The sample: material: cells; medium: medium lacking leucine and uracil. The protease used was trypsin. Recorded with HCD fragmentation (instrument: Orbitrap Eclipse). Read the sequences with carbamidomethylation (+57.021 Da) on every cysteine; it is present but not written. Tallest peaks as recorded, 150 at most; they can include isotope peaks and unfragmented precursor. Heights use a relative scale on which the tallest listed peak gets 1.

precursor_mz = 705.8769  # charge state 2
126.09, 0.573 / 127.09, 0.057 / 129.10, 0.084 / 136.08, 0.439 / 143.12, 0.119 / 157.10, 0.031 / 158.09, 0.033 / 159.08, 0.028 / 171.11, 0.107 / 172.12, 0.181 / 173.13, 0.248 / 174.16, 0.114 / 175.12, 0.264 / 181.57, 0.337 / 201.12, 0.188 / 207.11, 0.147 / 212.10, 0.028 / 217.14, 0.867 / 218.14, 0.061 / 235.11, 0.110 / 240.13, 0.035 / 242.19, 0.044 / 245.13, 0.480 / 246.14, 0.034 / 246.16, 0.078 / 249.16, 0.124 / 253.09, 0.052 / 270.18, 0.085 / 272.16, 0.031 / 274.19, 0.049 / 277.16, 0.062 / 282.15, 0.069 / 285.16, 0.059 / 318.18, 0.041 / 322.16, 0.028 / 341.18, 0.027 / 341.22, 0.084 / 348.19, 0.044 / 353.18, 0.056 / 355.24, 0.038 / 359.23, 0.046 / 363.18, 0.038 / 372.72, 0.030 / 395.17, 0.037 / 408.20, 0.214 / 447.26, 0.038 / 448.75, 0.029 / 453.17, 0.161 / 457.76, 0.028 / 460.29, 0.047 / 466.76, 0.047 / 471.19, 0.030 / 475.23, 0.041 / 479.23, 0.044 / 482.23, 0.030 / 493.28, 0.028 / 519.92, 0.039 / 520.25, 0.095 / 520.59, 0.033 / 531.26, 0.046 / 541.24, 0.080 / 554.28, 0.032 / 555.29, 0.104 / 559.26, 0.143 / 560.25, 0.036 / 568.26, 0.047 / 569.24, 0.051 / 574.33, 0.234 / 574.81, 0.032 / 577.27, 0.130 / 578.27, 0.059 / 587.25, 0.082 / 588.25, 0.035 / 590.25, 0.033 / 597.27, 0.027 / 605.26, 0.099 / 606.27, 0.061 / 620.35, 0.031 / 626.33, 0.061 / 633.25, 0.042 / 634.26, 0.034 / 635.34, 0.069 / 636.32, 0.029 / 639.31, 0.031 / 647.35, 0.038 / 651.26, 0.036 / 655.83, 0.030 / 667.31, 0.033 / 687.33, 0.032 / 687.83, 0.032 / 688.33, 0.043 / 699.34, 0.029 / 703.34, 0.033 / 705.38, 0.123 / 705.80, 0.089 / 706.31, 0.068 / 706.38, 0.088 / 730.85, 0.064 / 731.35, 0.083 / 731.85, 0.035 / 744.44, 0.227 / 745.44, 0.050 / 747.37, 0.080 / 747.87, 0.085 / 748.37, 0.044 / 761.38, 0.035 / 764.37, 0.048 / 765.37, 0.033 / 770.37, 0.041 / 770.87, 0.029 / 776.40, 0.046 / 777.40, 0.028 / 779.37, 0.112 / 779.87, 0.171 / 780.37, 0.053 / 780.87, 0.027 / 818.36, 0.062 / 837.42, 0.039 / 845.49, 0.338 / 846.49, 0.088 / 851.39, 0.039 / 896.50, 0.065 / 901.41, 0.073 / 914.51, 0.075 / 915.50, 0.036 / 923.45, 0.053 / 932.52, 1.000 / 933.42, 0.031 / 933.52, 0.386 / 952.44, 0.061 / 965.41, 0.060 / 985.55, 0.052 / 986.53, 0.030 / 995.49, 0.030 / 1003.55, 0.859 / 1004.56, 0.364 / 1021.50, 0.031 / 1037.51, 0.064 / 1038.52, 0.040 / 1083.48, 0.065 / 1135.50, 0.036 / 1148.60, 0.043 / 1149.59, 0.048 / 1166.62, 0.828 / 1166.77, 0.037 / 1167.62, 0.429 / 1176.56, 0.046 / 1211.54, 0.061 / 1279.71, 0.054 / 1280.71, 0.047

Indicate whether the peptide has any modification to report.
Yep: acetylation on K7.

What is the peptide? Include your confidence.
MLYASTK(ac)NTLAR
Posterior probability: 99%

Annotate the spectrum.
126.09 immonium K(ac)-NH3, 127.09 immonium K(ac)-NH3 isotope, 136.08 immonium Y, 143.12 immonium K(ac), 158.09 y(1)-NH3, 159.08 internal AS, 175.12 y(1), 207.11 internal YA-CO, 217.14 a(2), 218.14 a(2) isotope, 235.11 internal YA, 245.13 b(2), 246.14 b(2) isotope, 246.16 y(2), 249.16 internal LY-CO, 272.16 internal TK(ac), 277.16 internal LY, 285.16 internal K(ac)N, 348.19 internal LYA, 372.72 y(6)++, 408.20 b(3), 457.76 y(8)-H2O++, 460.29 y(4), 466.76 y(8)++, 479.23 b(4), 493.28 y(9)-H2O++, 574.33 y(5), 574.81 y(10)-H2O++, 744.44 y(6), 745.44 y(6) isotope, 837.42 b(7), 845.49 y(7), 846.49 y(7) isotope, 914.51 y(8)-H2O, 915.50 y(8)-NH3, 932.52 y(8), 933.52 y(8) isotope, 985.55 y(9)-H2O, 986.53 y(9)-NH3, 1003.55 y(9), 1004.56 y(9) isotope, 1148.60 y(10)-H2O, 1149.59 y(10)-NH3, 1166.62 y(10), 1167.62 y(10) isotope, 1279.71 y(11), 1280.71 y(11) isotope

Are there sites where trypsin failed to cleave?
No missed cleavages.